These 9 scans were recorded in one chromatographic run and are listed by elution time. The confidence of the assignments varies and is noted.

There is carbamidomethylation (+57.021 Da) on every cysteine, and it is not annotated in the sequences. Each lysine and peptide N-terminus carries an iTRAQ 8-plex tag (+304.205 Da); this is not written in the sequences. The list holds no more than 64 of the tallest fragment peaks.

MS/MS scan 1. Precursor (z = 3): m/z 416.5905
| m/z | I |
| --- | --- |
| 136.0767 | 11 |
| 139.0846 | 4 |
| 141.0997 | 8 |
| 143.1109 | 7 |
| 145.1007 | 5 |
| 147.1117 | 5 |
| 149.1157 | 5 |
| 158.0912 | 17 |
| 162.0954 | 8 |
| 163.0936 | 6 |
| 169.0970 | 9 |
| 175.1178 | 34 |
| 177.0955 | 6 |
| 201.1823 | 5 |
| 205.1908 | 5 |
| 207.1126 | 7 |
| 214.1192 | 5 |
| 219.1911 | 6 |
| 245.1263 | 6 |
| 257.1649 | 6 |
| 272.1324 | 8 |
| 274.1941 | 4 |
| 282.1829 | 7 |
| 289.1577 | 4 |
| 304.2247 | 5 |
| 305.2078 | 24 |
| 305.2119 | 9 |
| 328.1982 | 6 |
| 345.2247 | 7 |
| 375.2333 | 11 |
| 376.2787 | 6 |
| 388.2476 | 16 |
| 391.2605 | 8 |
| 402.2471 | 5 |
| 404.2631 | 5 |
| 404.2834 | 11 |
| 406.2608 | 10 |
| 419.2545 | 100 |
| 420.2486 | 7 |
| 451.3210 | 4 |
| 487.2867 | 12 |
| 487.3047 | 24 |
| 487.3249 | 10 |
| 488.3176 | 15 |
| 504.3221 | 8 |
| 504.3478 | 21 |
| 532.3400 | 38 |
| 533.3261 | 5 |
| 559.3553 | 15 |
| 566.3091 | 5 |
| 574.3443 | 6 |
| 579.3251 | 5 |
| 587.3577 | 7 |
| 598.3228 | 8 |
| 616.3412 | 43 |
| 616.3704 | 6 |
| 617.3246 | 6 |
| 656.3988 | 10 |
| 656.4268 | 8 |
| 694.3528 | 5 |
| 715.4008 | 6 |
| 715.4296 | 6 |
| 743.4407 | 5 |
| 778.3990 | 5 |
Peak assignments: 175.1178 = y1 | 375.2333 = y3 | 488.3176 = y4 | 559.3553 = y5 | 656.3988 = y6 | 743.4407 = y7 | 406.2608 = b1 | 158.0912 = y1-NH3 | 245.1263 = y2-NH3 | 487.3249 = b2-H2O | 574.3443 = b3-H2O | 305.2119 = tag ion
Best hit: TVSPALISR [99%]
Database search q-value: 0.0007

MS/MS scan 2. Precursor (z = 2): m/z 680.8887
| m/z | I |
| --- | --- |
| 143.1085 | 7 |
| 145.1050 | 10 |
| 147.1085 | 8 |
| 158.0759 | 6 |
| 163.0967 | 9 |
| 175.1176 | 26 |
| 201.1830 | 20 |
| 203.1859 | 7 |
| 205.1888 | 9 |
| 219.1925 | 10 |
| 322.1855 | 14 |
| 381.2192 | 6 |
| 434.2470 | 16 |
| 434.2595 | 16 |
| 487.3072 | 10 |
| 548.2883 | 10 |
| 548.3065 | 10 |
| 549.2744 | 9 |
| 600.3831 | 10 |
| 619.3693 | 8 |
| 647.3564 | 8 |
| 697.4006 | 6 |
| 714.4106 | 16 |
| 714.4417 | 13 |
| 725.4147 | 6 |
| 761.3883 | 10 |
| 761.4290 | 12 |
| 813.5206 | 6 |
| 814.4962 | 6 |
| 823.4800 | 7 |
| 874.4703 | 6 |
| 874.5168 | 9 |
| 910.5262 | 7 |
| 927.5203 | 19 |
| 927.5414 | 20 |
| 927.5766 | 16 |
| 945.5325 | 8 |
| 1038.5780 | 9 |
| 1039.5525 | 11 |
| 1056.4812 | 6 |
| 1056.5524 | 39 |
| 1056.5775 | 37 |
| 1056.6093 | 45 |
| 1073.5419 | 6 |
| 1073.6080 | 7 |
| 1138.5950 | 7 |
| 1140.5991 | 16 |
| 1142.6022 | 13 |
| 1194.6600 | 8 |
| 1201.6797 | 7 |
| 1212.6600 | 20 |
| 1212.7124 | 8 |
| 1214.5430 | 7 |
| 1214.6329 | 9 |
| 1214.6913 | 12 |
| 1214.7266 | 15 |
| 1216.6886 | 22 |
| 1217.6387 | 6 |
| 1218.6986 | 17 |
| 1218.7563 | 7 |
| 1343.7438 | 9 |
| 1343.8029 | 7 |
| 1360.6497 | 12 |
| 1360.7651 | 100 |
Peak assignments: 175.1176 = y1 | 487.3072 = y4 | 600.3831 = y5 | 927.5414 = y8 | 434.2595 = b1 | 548.3065 = b2 | 647.3564 = b3 | 945.5325 = b6 | 1073.6080 = b7 | 697.4006 = y6-NH3 | 910.5262 = y8-NH3 | 927.5203 = b6-H2O | 1056.5524 = b7-NH3 | 619.3693 = a3
Best hit: ENVNLAQIR [99%]
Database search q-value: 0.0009

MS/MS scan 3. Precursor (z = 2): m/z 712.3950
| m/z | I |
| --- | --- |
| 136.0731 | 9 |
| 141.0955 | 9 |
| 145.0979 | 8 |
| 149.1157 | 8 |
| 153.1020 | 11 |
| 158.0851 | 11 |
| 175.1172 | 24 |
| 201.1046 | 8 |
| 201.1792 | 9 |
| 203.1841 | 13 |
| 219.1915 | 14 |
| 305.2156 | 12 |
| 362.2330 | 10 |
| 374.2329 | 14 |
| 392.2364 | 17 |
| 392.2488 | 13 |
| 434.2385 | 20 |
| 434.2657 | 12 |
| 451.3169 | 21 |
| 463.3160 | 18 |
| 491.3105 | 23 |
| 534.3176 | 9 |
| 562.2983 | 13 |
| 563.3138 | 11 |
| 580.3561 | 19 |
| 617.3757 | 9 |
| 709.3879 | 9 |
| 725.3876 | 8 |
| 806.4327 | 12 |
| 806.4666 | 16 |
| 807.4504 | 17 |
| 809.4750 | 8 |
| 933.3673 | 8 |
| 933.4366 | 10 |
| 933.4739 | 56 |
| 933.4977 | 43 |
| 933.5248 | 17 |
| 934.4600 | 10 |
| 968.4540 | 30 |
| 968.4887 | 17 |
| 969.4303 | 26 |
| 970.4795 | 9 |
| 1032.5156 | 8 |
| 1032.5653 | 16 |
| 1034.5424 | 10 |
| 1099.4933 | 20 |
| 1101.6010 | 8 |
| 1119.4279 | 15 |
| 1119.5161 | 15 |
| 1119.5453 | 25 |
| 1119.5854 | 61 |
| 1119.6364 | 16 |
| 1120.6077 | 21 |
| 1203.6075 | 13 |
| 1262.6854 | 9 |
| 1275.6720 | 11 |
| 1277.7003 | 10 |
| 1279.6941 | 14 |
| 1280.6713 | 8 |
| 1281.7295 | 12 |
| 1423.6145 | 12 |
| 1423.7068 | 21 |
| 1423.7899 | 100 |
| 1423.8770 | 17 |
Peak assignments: 175.1172 = y1 | 933.4739 = y9 | 1032.5653 = y10 | 392.2488 = b1 | 491.3105 = b2 | 806.4327 = b5 | 463.3160 = a2
Best hit: SVPSMTSAALR [90%]
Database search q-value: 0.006

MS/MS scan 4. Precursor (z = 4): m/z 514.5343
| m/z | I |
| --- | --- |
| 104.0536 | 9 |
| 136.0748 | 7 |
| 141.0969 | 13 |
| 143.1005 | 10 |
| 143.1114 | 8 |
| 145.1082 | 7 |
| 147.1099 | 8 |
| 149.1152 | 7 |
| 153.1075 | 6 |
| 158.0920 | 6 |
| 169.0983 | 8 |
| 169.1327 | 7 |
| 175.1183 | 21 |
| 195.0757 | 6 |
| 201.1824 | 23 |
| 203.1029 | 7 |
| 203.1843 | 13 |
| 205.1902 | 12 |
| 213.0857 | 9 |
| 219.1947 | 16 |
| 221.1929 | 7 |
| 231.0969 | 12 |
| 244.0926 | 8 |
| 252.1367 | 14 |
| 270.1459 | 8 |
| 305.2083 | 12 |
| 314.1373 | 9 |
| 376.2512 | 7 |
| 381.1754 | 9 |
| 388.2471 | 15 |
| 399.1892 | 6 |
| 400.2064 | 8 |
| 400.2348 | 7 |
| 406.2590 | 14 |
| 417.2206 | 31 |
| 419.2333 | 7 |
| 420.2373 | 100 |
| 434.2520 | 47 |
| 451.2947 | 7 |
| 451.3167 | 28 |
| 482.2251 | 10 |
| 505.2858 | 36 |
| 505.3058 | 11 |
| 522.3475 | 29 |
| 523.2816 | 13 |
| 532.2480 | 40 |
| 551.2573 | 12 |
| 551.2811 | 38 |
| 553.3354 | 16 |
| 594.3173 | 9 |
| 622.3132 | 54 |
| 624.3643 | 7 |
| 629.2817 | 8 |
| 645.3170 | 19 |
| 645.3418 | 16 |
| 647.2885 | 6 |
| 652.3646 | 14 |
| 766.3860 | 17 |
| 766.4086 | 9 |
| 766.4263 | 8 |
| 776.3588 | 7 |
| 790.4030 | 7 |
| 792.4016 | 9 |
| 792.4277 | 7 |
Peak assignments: 451.3167 = y1 | 522.3475 = y2 | 420.2373 = b1 | 551.2811 = b2 | 622.3132 = b3 | 790.4030 = b5 | 624.3643 = y9-H2O(2+) | 523.2816 = a2 | 594.3173 = a3 | 270.1459 = int PAT | 104.0536 = imm M | 305.2083 = tag ion
Best hit: DMAPATETEVALAK [90%]
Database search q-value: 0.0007

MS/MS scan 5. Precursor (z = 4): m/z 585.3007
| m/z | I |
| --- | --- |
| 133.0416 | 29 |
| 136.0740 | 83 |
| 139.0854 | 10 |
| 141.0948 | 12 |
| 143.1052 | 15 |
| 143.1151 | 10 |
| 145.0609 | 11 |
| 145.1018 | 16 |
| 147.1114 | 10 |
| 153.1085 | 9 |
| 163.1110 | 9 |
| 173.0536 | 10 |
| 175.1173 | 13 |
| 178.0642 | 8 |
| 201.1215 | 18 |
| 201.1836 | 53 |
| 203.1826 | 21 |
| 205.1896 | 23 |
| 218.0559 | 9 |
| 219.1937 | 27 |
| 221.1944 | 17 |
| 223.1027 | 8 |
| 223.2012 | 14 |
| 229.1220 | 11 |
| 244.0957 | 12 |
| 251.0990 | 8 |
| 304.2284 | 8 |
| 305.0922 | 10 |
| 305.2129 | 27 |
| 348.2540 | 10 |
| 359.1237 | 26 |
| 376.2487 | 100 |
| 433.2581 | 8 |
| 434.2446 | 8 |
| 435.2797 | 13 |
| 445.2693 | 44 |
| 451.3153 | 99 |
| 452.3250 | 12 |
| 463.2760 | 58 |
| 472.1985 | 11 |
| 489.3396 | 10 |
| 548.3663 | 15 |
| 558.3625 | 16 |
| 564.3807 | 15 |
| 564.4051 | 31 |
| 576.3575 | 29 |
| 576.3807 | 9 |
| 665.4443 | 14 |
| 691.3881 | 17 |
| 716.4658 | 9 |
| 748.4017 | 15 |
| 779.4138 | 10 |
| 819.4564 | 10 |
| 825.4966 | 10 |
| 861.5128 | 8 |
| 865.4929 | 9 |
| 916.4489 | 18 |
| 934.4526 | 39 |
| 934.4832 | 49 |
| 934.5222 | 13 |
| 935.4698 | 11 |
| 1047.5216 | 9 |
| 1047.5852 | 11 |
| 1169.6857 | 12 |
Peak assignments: 451.3153 = y1 | 564.4051 = y2 | 665.4443 = y3 | 825.4966 = y4 | 376.2487 = b1 | 463.2760 = b2 | 576.3575 = b3 | 445.2693 = b2-H2O | 558.3625 = b3-H2O | 916.4489 = b7-NH3 | 348.2540 = a1 | 435.2797 = a2 | 548.3663 = a3 | 145.0609 = int SG | 201.1215 = int SL | 218.0559 = int GC | 251.0990 = int YS | 305.0922 = int SGC | 133.0416 = imm C(cam) | 136.0740 = imm Y | 305.2129 = tag ion
Best hit: ASLNGADIYSGCCTLK [90%]
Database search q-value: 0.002

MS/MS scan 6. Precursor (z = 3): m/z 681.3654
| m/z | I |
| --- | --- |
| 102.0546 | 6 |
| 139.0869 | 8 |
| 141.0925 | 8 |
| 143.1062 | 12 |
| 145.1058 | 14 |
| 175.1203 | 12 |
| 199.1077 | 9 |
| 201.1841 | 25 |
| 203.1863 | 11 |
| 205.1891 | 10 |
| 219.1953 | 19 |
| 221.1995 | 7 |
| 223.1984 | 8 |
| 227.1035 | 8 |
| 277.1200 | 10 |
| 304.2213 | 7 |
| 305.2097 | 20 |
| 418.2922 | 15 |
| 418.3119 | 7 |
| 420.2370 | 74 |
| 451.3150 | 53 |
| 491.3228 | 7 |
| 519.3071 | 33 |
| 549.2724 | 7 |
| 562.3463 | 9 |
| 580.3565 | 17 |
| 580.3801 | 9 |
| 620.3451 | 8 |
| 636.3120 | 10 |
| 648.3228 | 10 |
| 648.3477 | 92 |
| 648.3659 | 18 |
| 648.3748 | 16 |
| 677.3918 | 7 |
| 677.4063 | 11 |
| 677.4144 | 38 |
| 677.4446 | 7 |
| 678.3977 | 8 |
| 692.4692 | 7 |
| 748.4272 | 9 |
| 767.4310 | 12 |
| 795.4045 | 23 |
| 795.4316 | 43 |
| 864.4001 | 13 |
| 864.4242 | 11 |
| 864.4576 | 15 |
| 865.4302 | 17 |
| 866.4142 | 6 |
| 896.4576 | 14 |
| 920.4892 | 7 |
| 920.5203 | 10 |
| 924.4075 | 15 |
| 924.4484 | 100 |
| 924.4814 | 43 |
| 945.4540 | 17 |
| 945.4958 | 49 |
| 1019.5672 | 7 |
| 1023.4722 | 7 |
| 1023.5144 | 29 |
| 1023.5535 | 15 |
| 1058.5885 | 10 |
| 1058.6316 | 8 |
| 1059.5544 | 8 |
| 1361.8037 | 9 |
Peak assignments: 451.3150 = y1 | 580.3565 = y2 | 677.4144 = y3 | 920.4892 = y6 | 1019.5672 = y7 | 420.2370 = b1 | 519.3071 = b2 | 648.3477 = b3 | 795.4316 = b4 | 924.4484 = b5 | 1023.5144 = b6 | 562.3463 = y2-H2O | 491.3228 = a2 | 620.3451 = a3 | 896.4576 = a5 | 199.1077 = int PE-CO | 227.1035 = int PE | 102.0546 = imm E | 305.2097 = tag ion
Best hit: DVEFEVVGDAPEK [99%]
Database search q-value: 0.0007

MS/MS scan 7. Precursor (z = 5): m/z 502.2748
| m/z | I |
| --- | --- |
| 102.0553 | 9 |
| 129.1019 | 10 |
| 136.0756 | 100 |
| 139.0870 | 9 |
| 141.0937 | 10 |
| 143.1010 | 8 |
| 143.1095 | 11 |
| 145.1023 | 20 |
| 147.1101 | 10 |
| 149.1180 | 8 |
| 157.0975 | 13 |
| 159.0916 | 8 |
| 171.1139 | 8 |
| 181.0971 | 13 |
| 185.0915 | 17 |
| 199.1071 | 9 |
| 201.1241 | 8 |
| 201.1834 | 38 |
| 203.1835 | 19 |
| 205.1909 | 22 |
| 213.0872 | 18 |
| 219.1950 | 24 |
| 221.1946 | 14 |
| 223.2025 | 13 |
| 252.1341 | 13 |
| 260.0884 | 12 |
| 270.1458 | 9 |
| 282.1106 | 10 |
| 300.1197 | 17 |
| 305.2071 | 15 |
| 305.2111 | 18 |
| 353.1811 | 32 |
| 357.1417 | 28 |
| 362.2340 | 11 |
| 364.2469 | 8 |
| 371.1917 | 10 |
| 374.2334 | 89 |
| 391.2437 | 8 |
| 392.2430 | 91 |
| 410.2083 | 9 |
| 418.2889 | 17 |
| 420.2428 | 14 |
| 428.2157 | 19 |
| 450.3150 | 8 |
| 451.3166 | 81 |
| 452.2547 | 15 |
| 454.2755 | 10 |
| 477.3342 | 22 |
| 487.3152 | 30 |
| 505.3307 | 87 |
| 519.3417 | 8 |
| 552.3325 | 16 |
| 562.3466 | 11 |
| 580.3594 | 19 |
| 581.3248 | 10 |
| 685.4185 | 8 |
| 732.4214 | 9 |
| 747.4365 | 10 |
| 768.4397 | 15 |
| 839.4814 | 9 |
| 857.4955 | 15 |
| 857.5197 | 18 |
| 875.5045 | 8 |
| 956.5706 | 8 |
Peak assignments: 451.3166 = y1 | 580.3594 = y2 | 768.4397 = y4 | 392.2430 = b1 | 505.3307 = b2 | 875.5045 = b6 | 562.3466 = y2-H2O | 487.3152 = b2-H2O | 685.4185 = b4-H2O | 857.4955 = b6-H2O | 956.5706 = b7-H2O | 364.2469 = a1 | 477.3342 = a2 | 252.1341 = int PTA-H2O | 260.0884 = int SDG | 270.1458 = int PTA | 300.1197 = int PSD | 357.1417 = int PSDG | 371.1917 = int PTAT | 410.2083 = int VFY | 102.0553 = imm E | 136.0756 = imm Y | 305.2111 = tag ion
Best hit: SIPTATVFYPSDGVSTEK [90%]
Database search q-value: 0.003

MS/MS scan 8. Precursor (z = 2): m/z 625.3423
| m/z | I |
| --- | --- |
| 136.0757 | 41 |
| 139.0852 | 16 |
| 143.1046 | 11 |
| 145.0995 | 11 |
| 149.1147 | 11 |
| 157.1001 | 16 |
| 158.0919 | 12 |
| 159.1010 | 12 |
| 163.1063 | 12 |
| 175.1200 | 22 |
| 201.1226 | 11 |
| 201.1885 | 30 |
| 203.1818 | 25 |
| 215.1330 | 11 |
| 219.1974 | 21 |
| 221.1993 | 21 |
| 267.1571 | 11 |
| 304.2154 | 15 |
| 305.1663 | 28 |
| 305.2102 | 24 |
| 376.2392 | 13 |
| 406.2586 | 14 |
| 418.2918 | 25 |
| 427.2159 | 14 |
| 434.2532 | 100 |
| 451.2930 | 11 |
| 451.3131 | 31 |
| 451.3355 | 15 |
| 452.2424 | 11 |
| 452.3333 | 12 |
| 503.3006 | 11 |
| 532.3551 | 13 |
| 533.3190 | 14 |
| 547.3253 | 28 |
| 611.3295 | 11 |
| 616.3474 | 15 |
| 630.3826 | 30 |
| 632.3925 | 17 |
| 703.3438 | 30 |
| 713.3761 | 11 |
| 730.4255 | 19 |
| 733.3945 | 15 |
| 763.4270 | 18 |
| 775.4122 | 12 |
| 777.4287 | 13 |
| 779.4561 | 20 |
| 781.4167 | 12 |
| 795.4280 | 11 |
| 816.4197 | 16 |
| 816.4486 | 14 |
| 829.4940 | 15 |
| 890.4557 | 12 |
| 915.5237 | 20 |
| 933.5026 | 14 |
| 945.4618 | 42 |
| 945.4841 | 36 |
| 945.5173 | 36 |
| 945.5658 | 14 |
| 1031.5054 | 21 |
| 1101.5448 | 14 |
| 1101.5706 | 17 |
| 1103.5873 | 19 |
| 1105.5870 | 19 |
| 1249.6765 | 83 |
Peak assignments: 175.1200 = y1 | 703.3438 = y5 | 816.4486 = y6 | 434.2532 = b1 | 158.0919 = y1-NH3 | 305.1663 = y2-NH3 | 763.4270 = b4-H2O | 406.2586 = a1 | 616.3474 = prec-H2O(2+) | 305.2102 = tag ion
Best hit: ELFSFFR [70%]

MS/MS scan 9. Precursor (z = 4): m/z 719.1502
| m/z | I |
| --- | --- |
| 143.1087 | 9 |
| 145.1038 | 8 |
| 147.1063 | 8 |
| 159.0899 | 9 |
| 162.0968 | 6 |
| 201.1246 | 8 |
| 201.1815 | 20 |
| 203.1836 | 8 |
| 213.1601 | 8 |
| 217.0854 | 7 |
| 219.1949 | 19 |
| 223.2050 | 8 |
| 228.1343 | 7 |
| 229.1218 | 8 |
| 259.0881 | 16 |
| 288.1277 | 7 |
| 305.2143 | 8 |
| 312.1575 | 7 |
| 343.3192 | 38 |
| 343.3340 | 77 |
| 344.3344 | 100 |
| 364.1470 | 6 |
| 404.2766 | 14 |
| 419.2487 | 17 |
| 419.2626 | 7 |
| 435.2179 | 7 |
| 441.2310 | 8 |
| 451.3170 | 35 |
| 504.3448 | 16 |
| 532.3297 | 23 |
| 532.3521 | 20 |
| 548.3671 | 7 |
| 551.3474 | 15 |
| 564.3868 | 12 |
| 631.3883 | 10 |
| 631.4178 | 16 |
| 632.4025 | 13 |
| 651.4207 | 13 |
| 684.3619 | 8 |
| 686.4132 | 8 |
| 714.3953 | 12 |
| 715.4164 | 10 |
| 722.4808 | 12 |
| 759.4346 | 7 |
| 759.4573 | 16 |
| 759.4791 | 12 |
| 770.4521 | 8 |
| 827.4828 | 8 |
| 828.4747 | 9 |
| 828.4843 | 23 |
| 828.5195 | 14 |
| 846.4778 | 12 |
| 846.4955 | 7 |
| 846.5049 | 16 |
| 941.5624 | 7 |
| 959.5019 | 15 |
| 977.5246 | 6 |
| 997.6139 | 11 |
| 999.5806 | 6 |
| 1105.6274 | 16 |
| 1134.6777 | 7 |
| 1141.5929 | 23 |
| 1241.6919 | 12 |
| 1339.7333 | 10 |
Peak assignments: 451.3170 = y1 | 564.3868 = y2 | 651.4207 = y3 | 722.4808 = y4 | 419.2487 = b1 | 532.3297 = b2 | 631.4178 = b3 | 759.4573 = b4 | 846.4955 = b5 | 977.5246 = b6 | 828.4843 = b5-H2O | 959.5019 = b6-H2O | 504.3448 = a2
Best hit: NLVQSMQVLSGVFTDVEASLK [90%]
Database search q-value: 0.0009

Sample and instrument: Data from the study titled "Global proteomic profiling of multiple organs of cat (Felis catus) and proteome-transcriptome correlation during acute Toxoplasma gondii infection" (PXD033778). The sample derives from Felis catus. Protease: trypsin. The mass spectrometer used for acquisition was TripleTOF 5600.